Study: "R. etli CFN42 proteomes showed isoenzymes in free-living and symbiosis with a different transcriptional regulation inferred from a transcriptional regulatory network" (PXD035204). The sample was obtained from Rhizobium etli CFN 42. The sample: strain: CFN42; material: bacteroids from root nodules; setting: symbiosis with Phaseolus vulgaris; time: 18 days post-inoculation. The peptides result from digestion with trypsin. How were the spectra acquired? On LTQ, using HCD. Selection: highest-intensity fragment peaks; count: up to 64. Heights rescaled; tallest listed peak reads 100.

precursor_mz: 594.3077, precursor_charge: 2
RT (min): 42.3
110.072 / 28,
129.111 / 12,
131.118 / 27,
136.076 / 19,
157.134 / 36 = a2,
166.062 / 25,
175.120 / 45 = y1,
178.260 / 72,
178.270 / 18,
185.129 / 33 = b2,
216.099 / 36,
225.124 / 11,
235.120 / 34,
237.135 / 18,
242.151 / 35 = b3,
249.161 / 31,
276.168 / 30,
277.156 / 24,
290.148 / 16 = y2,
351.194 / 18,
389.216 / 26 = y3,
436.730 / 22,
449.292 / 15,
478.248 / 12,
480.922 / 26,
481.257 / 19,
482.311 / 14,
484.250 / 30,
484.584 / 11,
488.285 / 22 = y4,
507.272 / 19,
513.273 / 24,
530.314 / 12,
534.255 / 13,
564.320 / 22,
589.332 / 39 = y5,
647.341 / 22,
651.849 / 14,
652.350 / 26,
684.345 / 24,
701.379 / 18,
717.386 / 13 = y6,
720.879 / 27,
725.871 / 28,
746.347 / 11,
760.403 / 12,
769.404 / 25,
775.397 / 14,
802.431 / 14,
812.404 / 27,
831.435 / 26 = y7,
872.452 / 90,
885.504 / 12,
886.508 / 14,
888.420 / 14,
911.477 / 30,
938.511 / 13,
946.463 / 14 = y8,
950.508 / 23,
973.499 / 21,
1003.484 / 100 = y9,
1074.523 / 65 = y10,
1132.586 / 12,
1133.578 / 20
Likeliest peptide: IAGDNQTVVDR
Estimated confidence: 99%
Chemical formula: C48H82N16O19
Precursor mass error: +5.6 ppm
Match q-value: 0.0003
Source protein: Probable pyrroline-5-carboxylate reductase protein (RHE_PF00430, Q2JYL6)
Protein positions: 53-63
Protein's organism: Rhizobium etli
Observed mass: 1186.601 Da
Order not fixed by the main ion series: none